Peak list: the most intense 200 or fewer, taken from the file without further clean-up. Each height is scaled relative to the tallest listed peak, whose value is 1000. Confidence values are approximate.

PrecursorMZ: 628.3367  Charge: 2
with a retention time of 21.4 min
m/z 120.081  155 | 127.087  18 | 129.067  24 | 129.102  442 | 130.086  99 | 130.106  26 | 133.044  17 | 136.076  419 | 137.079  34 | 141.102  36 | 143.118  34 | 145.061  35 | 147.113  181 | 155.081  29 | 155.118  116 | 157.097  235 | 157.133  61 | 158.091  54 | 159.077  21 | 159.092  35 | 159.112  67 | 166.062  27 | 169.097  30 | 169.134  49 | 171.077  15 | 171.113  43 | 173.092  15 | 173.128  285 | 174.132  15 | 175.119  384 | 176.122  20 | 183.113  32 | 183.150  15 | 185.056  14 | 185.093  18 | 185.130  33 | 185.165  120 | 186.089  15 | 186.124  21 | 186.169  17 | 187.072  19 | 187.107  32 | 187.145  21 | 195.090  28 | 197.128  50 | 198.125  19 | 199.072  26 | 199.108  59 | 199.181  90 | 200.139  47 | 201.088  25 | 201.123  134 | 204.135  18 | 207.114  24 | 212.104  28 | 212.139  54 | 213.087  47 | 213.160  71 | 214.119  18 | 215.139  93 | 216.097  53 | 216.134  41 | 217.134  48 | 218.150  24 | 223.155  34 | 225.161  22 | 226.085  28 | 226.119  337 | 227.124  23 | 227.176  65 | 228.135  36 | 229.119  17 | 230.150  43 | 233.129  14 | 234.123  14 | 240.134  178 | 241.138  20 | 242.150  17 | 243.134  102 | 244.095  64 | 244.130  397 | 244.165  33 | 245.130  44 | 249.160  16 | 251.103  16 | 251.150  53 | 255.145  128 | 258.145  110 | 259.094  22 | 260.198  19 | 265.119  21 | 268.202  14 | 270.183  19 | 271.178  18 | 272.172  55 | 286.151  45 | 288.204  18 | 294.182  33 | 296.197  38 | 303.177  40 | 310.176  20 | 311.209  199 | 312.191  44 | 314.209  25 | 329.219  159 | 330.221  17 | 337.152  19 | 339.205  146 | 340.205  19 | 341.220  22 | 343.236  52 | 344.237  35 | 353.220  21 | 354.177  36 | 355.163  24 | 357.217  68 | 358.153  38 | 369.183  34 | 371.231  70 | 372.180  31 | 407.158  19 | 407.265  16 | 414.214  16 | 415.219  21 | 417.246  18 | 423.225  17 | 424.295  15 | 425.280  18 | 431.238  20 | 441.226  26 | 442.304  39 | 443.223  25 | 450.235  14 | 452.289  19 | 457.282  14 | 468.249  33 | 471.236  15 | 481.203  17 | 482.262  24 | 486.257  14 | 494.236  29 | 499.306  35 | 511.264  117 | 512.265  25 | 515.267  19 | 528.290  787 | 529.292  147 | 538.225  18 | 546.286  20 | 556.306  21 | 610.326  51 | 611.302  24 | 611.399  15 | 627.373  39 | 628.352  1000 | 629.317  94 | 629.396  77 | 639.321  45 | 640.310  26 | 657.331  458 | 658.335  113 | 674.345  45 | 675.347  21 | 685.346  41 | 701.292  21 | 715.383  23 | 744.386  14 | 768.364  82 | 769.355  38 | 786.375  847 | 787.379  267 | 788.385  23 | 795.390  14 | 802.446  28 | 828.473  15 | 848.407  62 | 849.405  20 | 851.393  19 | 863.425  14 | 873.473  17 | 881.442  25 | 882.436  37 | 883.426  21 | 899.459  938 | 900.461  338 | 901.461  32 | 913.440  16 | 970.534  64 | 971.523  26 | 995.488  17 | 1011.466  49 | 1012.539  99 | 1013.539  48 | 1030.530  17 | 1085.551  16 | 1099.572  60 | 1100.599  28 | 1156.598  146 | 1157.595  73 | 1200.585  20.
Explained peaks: 899.459 = y7 | 786.375 = y6 | 528.290 = y4 | 657.331 = y5 | 129.102 = a2 | 244.130 = b3 | 175.119 = y1 | 900.461 = y7 13C | 226.119 = b3-H2O | 173.128 = internal SI-CO | 787.379 = y6 13C | 157.097 = b2 | 240.134 = internal GSI-H2O | 329.219 = a4 | 529.292 = y4 13C | 339.205 = b4-H2O | 1156.598 = y10 | 201.123 = internal SI | 511.264 = y4-NH3 | 658.335 = y5 13C | 258.145 = internal GSI | 243.134 = internal LE | 1012.539 = y8 | 215.139 = internal LE-CO | 199.181 = internal IL-CO | 768.364 = y6-H2O | 1157.595 = y10 13C | 371.231 = internal GSIL | 357.217 = b4 | 227.176 = internal IL | 1099.572 = y9 | 158.091 = y1-NH3 | 1013.539 = y8 13C | 286.151 = y2-NH3 | 639.321 = y5-H2O | 216.134 = a3 | 303.177 = y2 | 296.197 = internal SIL-H2O | 769.355 = y6-NH3 | 882.436 = y7-NH3 | 354.177 = internal PQQ | 145.061 = internal GS | 901.461 = y7 13C2 | 183.113 = internal SI-H2O | 640.310 = y5-NH3 | 441.226 = y7-H2O++ | 130.106 = a2 13C | 314.209 = internal SIL | 881.442 = y7-H2O | 512.265 = y4-NH3 13C | 355.163 = internal EPQ | 227.124 = b3-H2O 13C | 788.385 = y6 13C2 | 259.094 = internal EE | 431.238 = y3 | 176.122 = y1 13C | 241.138 = internal GSI-H2O 13C | 340.205 = b4-H2O 13C | 337.152 = internal EPQ-H2O | 452.289 = b5-H2O | 330.221 = a4 13C | 414.214 = y3-NH3 | 174.132 = internal SI-CO 13C | 450.235 = y7++
Hits:
- VGSILEEPQQR	0.99
Modifications: none
Theoretical neutral mass: 1254.6568 Da
Mass error: +1.6 ppm
Share of listed intensity explained: 59%
Bonds covered: 10 of 10
Neutral mass: 1254.659 Da

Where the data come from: The protease used was trypsin. Instrument = Q Exactive HF; fragmentation = HCD.